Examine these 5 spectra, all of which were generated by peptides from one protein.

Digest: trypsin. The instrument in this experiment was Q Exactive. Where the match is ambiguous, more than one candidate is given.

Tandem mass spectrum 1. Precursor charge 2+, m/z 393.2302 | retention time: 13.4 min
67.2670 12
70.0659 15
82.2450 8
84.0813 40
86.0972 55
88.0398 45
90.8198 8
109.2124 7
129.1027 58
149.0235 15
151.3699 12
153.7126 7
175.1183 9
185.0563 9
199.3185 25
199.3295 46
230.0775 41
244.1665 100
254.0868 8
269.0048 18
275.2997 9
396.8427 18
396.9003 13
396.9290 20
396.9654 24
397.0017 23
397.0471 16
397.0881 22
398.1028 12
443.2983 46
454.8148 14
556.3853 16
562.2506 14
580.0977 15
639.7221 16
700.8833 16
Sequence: DNLAKPK
Confidence: 85%
Assigned peaks:
ion	m/z
imm(P)	70.0659
imm(K-NH3)	84.0813
imm(L/I)	86.0972
a1	88.0398
y1-H2O	129.1027
b2	230.0775
y2	244.1665
y4	443.2983
y5	556.3853

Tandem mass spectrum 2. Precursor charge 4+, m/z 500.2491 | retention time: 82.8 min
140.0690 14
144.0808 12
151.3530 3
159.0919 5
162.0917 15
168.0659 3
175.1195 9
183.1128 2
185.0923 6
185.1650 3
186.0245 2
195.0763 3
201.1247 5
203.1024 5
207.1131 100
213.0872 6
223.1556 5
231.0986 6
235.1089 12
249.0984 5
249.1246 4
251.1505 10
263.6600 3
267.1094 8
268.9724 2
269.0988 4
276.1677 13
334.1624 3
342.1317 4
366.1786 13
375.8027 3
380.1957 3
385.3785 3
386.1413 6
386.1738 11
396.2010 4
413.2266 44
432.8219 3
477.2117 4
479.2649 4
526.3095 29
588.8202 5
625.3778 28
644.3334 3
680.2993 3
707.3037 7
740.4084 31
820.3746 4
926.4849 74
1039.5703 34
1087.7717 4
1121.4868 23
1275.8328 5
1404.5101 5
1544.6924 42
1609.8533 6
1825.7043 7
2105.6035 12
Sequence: SFETEVEHLWDVIHTR
Confidence: 99%
Assigned peaks:
ion	m/z
imm(W)	159.0919
y1	175.1195
int ET-CO	203.1024
y3++	207.1131
int ET-H2O	213.0872
int HL-CO	223.1556
int ET	231.0986
b2	235.1089
int EH-H2O	249.0984
int HL	251.1505
y4++	263.6600
int EH	267.1094
y2	276.1677
int VEH	366.1786
int EHL	380.1957
y3-NH3	396.2010
y3	413.2266
int VEHL	479.2649
y4	526.3095
y9++	588.8202
y5	625.3778
y10-H2O++	644.3334
y6	740.4084
y7	926.4849
y8	1039.5703

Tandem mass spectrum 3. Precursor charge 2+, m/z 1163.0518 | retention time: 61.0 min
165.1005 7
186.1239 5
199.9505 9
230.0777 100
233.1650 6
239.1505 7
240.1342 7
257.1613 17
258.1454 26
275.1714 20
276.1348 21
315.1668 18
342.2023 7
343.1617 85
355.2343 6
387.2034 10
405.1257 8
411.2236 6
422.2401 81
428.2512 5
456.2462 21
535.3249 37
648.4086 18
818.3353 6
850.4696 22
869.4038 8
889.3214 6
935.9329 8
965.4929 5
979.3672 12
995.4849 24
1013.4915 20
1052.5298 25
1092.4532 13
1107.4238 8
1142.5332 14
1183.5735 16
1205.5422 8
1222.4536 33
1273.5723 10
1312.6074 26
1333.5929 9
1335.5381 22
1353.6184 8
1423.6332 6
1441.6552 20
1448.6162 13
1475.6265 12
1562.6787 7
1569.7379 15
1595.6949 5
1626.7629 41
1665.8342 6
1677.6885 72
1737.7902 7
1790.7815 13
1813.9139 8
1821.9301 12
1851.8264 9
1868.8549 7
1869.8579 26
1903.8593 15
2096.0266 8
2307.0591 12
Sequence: DNLIDQGKEEMSDSDIIFQK
Confidence: 99%
Assigned peaks:
ion	m/z
int GK	186.1239
b2	230.0777
y2-H2O	257.1613
y2-NH3	258.1454
y2	275.1714
int FQ	276.1348
a3	315.1668
int LID	342.2023
b3	343.1617
int SDSD	405.1257
y3	422.2401
a4	428.2512
b4	456.2462
y4	535.3249
y5	648.4086
y7	850.4696
y15-NH3++	869.4038
y8	965.4929
b9-H2O	995.4849
b9	1013.4915
y9	1052.5298
b10	1142.5332
y10	1183.5735
b11	1273.5723
y11	1312.6074
y12-H2O	1423.6332
y12	1441.6552
b13	1475.6265
b14	1562.6787
y13	1569.7379
y14	1626.7629
b15	1677.6885
y15-NH3	1737.7902
b16	1790.7815
y16	1869.8579
b17	1903.8593
y18	2096.0266

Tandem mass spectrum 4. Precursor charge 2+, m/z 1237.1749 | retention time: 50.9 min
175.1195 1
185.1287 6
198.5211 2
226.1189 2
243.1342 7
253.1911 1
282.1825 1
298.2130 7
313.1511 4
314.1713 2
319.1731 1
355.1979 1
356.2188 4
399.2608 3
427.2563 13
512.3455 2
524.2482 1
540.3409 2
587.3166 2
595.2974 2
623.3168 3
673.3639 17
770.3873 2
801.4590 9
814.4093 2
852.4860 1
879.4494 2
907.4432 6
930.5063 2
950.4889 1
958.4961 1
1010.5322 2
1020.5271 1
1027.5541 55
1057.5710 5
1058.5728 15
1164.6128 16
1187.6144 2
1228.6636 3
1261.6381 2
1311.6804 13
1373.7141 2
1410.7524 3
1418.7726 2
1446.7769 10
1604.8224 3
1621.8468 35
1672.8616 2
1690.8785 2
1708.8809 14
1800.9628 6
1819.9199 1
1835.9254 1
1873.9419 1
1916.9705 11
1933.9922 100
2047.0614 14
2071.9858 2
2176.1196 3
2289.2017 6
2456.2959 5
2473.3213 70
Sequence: AILELPQSPNVFHPEKPSAVGSR
Confidence: 90%
Assigned peaks:
ion	m/z
y1	175.1195
b2	185.1287
int PQ	226.1189
int LE	243.1342
b3	298.2130
int PQS	313.1511
y3	319.1731
int PEK	355.1979
int ILE	356.2188
a4	399.2608
b4	427.2563
a5	512.3455
int PQSPN	524.2482
b5	540.3409
int PNVFH	595.2974
int PQSPNV	623.3168
y7	673.3639
y8	801.4590
b8	852.4860
y9	930.5063
y18-H2O++	958.4961
y10-NH3	1010.5322
y10	1027.5541
y11	1164.6128
precursor-NH3++	1228.6636
y12	1311.6804
y13	1410.7524
a13	1418.7726
b13	1446.7769
y15-NH3	1604.8224
y15	1621.8468
b15	1672.8616
y16-H2O	1690.8785
y16	1708.8809
b16	1800.9628
y17-NH3	1819.9199
y18-NH3	1916.9705
y18	1933.9922
y19	2047.0614
y20	2176.1196
y21	2289.2017
precursor	2473.3213

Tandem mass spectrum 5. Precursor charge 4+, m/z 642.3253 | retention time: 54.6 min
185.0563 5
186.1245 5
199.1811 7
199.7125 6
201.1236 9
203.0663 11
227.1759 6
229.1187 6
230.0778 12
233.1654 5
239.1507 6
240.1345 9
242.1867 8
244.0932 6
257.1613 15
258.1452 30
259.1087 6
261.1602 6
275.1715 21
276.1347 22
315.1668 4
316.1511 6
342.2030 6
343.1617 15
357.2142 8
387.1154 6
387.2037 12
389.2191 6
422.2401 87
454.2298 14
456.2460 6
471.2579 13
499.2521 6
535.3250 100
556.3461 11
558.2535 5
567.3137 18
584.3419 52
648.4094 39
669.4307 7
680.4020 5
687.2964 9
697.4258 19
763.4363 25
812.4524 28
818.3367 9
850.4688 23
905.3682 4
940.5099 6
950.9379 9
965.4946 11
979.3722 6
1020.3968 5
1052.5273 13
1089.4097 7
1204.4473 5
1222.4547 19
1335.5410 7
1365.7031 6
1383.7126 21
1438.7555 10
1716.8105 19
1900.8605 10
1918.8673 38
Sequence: LKDNLIDQGKEEMSDSDIIFQK
Confidence: 99%
Assigned peaks:
ion	m/z
int SD-H2O	185.0563
int GK	186.1245
int LI-CO	199.1811
int ID-CO	201.1236
int SD	203.0663
int LI	227.1759
int ID	229.1187
int DN	230.0778
int IF-CO	233.1654
b2	242.1867
int DQ	244.0932
y2-H2O	257.1613
y2-NH3	258.1452
int IF	261.1602
y2	275.1715
int FQ	276.1347
int GKE	315.1668
int SDI	316.1511
int LID	342.2030
int DNL	343.1617
b3	357.2142
int IFQ	389.2191
y3	422.2401
b4-NH3	454.2298
int DNLI	456.2460
b4	471.2579
y4	535.3250
a5	556.3461
b5-NH3	567.3137
b5	584.3419
y5	648.4094
a6	669.4307
b6-NH3	680.4020
b6	697.4258
y6	763.4363
b7	812.4524
y7	850.4688
b8	940.5099
b17-H2O++	950.9379
y8	965.4946
y9	1052.5273
b12-H2O	1365.7031
b12	1383.7126
b15	1716.8105
b17-H2O	1900.8605
b17	1918.8673

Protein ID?
Cytoplasmic filament protein A (cfpA, Q9RR47, Treponema phagedenis).

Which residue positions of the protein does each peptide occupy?
AILELPQSPNVFHPEKPSAVGSR (2-24), DNLAKPK (195-201), LKDNLIDQGKEEMSDSDIIFQK (251-272), DNLIDQGKEEMSDSDIIFQK (253-272), SFETEVEHLWDVIHTR (411-426).

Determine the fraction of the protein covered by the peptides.
Coverage by residue: 68 of 679 (10%).